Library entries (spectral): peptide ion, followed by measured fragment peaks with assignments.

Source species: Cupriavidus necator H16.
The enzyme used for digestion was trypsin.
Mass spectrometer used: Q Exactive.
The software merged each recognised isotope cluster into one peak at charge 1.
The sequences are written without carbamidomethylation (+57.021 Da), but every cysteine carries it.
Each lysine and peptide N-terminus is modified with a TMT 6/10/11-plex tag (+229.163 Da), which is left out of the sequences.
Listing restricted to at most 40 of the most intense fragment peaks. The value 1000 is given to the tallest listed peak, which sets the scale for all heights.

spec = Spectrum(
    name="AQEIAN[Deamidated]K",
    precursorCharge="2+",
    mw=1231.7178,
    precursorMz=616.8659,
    peaks=[(110.072, 31), (112.088, 34), (136.076, 76), (143.119, 46), (147.114, 41), (158.093, 33), (173.150, 77), (175.120, 135), (186.154, 51), (188.161, 32), (230.171, 601, "tag ion"), (273.213, 61, "a1"), (301.209, 107, "b1"), (315.261, 38), (343.256, 56), (352.254, 54), (376.277, 313, "y1"), (398.261, 52), (429.268, 68, "b2"), (491.304, 49, "y2"), (530.316, 42, "a3"), (558.310, 113, "b3"), (562.341, 78, "y3"), (595.315, 32), (671.394, 85, "b4"), (675.426, 72, "y4"), (742.433, 56, "b5"), (804.470, 31, "y5"), (857.458, 125, "b6"), (858.382, 56), (875.470, 40), (932.530, 34, "y6"), (1003.565, 42), (1058.574, 50), (1075.609, 180), (1077.614, 192), (1078.529, 84), (1079.518, 113), (1214.687, 65), (1232.730, 1000, "parent")]
)
Assignment confidence: 99%

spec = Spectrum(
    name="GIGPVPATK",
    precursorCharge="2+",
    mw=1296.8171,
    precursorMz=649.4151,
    peaks=[(101.072, 22), (110.072, 40), (133.087, 29), (136.076, 19), (155.082, 21), (169.098, 20), (169.134, 19), (173.150, 43), (175.120, 50), (186.154, 30), (230.171, 322, "tag ion"), (259.198, 23, "a1"), (287.193, 147, "b1"), (290.080, 31), (372.282, 133, "a2"), (376.277, 122, "y1"), (398.260, 18), (400.278, 121, "b2"), (433.298, 22), (457.299, 129, "b3"), (463.113, 40), (477.325, 69, "y2"), (491.297, 39), (554.351, 26, "b4"), (625.425, 164, "a5"), (645.415, 375, "y4"), (653.420, 164, "b5"), (821.508, 26, "b7"), (841.537, 51, "y6"), (867.386, 19), (898.558, 105, "y7"), (922.557, 20, "b8"), (1068.662, 25), (1139.494, 28), (1142.707, 293), (1253.803, 26), (1279.628, 19), (1279.809, 19), (1296.625, 156), (1297.827, 1000, "parent")]
)
Assignment confidence: 99%

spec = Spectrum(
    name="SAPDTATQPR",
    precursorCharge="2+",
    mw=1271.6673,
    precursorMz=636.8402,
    peaks=[(101.072, 102, "immonium Q"), (110.072, 79), (112.088, 82, "immonium R-NH3"), (115.088, 64), (158.093, 81, "y1-NH3"), (173.151, 128), (175.120, 274, "y1"), (186.155, 70), (230.172, 716, "tag ion"), (247.198, 75), (255.147, 162, "y2-NH3"), (272.174, 84, "y2"), (273.215, 53), (286.153, 70), (287.193, 98), (289.209, 69, "a1"), (301.211, 97), (317.204, 172, "b1"), (359.270, 50), (360.246, 57, "a2"), (376.278, 96), (386.261, 62), (387.265, 63), (387.294, 48), (388.242, 133, "b2"), (420.745, 53), (509.294, 74), (514.357, 47), (600.321, 168, "b4"), (631.355, 65), (643.401, 92), (673.365, 227, "y6"), (858.494, 57), (864.469, 145), (885.447, 113, "y8"), (956.480, 61, "y9"), (1098.601, 98), (1115.619, 508), (1117.552, 390), (1271.671, 1000)]
)
Assignment confidence: 99%

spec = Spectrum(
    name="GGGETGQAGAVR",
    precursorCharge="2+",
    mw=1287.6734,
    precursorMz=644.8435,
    peaks=[(101.072, 31, "immonium Q"), (110.072, 29), (112.088, 52, "immonium R-NH3"), (143.119, 33), (158.093, 49, "y1-NH3"), (173.151, 57), (175.120, 284, "y1"), (186.154, 32), (230.171, 232, "tag ion"), (247.198, 34), (257.162, 38, "y2-NH3"), (272.173, 56), (287.194, 24, "b1"), (376.277, 35), (414.224, 53), (431.218, 33), (444.228, 27), (472.298, 55), (500.343, 30), (517.368, 203), (530.279, 53, "b4"), (531.345, 30), (631.328, 42, "b5"), (688.349, 33, "b6"), (734.483, 39), (759.410, 35, "y8"), (772.430, 124), (798.397, 24, "b7-H2O"), (816.407, 62, "b7"), (944.464, 62, "b9"), (987.507, 24, "a10"), (1002.492, 24, "y11"), (1015.503, 54, "b10"), (1059.516, 47), (1112.614, 29), (1116.534, 43), (1133.562, 458), (1244.652, 30), (1270.751, 75), (1288.681, 1000, "parent")]
)
Assignment confidence: 99%